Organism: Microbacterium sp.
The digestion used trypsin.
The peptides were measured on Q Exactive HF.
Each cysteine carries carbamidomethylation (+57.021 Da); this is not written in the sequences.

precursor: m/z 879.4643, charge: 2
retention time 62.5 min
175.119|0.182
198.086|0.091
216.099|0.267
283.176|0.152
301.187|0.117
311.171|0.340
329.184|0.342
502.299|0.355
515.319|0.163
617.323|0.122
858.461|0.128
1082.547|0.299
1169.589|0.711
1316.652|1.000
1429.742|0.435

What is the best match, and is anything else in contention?
GASILFSSHQLDVVER (prob. 0.99)

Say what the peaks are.
1316.652: y11
1169.589: y10
1429.742: y12
502.299: y4
329.184: b4
311.171: b4-H2O
1082.547: y9
216.099: b3
175.119: y1
858.461: y7
617.323: y5
301.187: a4
198.086: b3-H2O

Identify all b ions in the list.
b3 and b4.